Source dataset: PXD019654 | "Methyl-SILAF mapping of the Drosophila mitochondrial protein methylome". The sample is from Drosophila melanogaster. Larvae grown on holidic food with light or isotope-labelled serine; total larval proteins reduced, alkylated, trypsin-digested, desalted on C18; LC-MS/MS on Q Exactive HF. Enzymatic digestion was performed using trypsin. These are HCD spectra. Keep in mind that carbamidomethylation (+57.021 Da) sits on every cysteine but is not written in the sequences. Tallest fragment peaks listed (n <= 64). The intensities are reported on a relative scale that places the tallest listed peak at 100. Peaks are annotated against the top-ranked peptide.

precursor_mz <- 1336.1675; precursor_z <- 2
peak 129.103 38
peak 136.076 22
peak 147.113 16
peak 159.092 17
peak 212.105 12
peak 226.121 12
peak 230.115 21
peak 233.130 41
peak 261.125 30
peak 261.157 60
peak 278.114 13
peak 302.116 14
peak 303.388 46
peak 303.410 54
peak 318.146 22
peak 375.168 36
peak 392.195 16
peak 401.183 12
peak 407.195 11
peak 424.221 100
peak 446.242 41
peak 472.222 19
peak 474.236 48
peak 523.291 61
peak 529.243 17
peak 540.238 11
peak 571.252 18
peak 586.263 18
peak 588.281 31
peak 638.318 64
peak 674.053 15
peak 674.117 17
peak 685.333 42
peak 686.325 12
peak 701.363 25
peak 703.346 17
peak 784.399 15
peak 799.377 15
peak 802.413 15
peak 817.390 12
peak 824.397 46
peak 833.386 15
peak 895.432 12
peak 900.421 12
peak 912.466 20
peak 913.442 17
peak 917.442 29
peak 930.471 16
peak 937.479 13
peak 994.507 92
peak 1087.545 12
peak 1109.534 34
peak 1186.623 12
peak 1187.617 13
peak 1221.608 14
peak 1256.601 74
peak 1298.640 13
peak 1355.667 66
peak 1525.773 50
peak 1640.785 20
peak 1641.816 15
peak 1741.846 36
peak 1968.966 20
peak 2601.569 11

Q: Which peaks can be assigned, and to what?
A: [(129.10, "y1-18"), (136.08, "imm Y"), (147.11, "y1"), (159.09, "imm W"), (212.11, "b3-18"), (230.12, "b3"), (233.13, "int(PY-28)"), (261.13, "int(PY)"), (261.16, "y2"), (278.11, "int(YN)"), (302.12, "int(WD)"), (318.15, "int(PYG)"), (375.17, "int(PYGG)"), (401.18, "int(WDV)"), (407.20, "y3-17"), (424.22, "y3"), (472.22, "b5-18"), (474.24, "int(PYGGV)"), (523.29, "y4"), (529.24, "b6-18"), (586.26, "b7-18"), (588.28, "int(PYGGVN)"), (638.32, "y5"), (685.33, "b8-18"), (703.35, "b8"), (799.38, "b9-18"), (817.39, "b9"), (824.40, "y6"), (912.47, "b10-18"), (913.44, "b10-17"), (930.47, "b10"), (937.48, "y7"), (994.51, "y8"), (1109.53, "y9"), (1221.61, "y22(2+)"), (1256.60, "y10"), (1298.64, "b14-18"), (1355.67, "y11"), (1525.77, "y13"), (1741.85, "y15"), (1968.97, "y17")]

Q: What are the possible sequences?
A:
1. GATPYGGVNLTDGIVFDGLWDVYNK	99%

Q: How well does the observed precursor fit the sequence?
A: Calculated m/z: 1336.1556; error: +8.9 ppm.

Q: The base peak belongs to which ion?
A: m/z 424.221, ion y3, the last 3 residues (YNK), charge 1+.